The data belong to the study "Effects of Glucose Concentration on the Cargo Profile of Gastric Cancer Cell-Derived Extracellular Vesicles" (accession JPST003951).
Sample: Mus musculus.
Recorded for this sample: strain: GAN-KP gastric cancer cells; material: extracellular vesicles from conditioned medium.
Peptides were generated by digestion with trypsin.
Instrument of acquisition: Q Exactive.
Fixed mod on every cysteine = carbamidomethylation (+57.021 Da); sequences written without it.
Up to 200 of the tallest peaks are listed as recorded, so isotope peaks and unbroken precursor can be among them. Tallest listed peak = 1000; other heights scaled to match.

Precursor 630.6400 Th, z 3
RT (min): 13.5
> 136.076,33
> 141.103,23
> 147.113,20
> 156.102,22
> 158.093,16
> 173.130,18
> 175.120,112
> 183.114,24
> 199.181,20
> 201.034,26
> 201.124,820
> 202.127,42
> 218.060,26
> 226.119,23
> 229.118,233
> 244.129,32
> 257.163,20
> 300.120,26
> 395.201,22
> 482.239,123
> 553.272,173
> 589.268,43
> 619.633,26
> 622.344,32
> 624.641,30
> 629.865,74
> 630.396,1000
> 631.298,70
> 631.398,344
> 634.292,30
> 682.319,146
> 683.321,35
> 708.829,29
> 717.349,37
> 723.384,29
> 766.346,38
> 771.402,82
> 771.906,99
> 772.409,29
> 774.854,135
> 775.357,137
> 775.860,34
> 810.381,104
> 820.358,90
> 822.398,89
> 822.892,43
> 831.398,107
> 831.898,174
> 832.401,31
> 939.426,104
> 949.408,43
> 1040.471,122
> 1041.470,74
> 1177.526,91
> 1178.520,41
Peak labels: y1 +R at 175.12, y3 +YG at 395.20, y4 +S at 482.24, y5 +A at 553.27, y6 +E at 682.32, y7 +Q at 810.38, y8 +E at 939.43, y9 +T at 1040.47, y10 +H at 1177.53, y10²⁺ at 589.27, y12²⁺ +KQ at 717.35, y13²⁺ +D at 774.85, y14²⁺ +I at 831.40, b2 +DI at 229.12, y1-NH3 at 158.09, y12-NH3²⁺ at 708.83, y13-NH3²⁺ at 766.35, y14-H2O²⁺ at 822.40, a2 at 201.12, precursor-H2O³⁺ at 624.64, DK internal at 244.13, KQ internal at 257.16, imm. Y at 136.08, a2 M+1 at 202.13, y6 M+1 at 683.32, y13²⁺ M+1 at 775.36, y13²⁺ M+2 at 775.86, y14²⁺ M+1 at 831.90, y14²⁺ M+2 at 832.40, y9 M+1 at 1041.47, y10 M+1 at 1178.52
ID: DIIDKQHTEQEASYGR
Certainty: very strong, 99%
PTMs: none; Molecular formula: C79H124N24O30; Calculated mass: 1888.8915 Da; Mass error: +3.5 ppm; Matched intensity: 59%; Cleavages seen: 12 of 15; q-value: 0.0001; Protein: Unconventional myosin-Id (Myo1d, Q5SYD0); Position in protein: 325-340; Taxon: Mus musculus; Order not fixed by the main ion series: D1-I2, K5-Q6, Y14-G15